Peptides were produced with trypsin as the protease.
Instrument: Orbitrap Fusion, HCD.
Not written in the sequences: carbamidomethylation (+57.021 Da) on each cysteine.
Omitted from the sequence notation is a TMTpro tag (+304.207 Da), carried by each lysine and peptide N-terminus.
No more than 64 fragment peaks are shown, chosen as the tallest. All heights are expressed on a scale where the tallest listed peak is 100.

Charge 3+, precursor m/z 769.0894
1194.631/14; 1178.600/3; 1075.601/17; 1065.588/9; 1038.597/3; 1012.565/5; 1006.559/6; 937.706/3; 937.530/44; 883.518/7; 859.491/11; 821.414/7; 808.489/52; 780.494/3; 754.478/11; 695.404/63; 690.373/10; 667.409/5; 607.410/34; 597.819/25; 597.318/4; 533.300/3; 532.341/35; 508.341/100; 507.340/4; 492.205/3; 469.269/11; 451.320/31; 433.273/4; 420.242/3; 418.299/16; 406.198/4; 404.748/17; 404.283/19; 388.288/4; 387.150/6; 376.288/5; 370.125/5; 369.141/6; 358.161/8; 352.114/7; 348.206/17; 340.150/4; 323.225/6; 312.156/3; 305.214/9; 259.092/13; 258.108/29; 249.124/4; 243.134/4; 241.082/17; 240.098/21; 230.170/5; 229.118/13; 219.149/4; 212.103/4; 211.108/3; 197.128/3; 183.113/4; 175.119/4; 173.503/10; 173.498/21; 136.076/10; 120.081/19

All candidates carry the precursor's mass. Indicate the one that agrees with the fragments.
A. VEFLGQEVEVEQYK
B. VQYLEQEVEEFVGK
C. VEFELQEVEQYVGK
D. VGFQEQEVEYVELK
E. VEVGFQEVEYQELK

VQYLEQEVEEFVGK, labeled B.

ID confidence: very high, 99%
Peak identities: 120.081 (Imm-F), 136.076 (Imm-Y), 211.108 (internal EV-H2O), 229.118 (internal EV), 240.098 (internal EQ-H2O), 241.082 (internal EE-H2O), 243.134 (internal LE), 258.108 (internal EQ), 259.092 (internal EE), 305.214 (cleaved tag), 340.150 (internal EVE-H2O), 358.161 (internal EVE), 369.141 (internal EQE-H2O), 376.288 (a1), 387.150 (internal EQE), 404.283 (b1), 406.198 (internal YLE), 451.320 (y1), 508.341 (y2), 532.341 (b2), 607.410 (y3), 667.409 (a3), 695.404 (b3), 754.478 (y4), 780.494 (a4), 808.489 (b4), 883.518 (y5), 937.530 (b5), 1012.565 (y6), 1065.588 (b6), 1194.631 (b7)